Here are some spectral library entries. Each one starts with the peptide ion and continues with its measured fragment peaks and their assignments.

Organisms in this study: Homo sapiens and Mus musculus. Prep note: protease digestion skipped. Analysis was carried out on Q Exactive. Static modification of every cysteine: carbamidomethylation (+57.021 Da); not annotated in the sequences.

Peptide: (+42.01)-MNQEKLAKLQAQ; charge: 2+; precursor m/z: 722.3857
[
101.069/0.040 imm Q
116.070/0.042
120.080/0.027
129.102/0.232
130.049/0.056 y1-NH3
132.076/0.041
136.075/0.052
141.102/0.028
143.117/0.040
146.063/0.066 a1
147.076/0.108 y1
174.058/0.093 b1
195.112/0.028
200.102/0.038 y2-H2O
201.086/0.034 y2-NH3
218.113/0.111 y2
229.154/0.115
240.132/0.026
242.148/0.039
243.108/0.108
270.143/0.052
288.100/0.051 b2
305.127/0.051
314.097/0.026
328.159/0.062 y3-H2O
329.143/0.025 y3-NH3
346.171/0.028 y3
355.122/0.032
357.138/0.029
367.122/0.047
372.149/0.035 NQE internal
385.134/0.208
416.157/0.044 b3
441.278/0.031 AKLQ internal
456.169/0.098
459.255/0.028 y4
545.198/0.061 b4
568.312/0.039
570.326/0.029 y5-NH3
587.352/0.067 y5
613.829/0.033 b10++
635.343/0.034
658.386/0.081 y6
684.358/0.036
713.867/0.068 prec-NH3++
771.471/0.054 y7
786.373/0.077 b6
857.410/0.124 b7
882.534/0.024 y8-NH3
886.419/0.037
887.433/0.151
889.422/0.024
899.571/0.051 y8
985.489/0.050
986.496/0.080
1028.605/0.034 y9
1080.550/0.036
1080.585/0.056 b9-H2O
1098.584/0.032 b9
1226.631/0.027
1270.702/0.072 y11
1297.679/0.033 b11
1443.747/1.000 prec
1936.866/0.054
]
Estimated confidence: 99%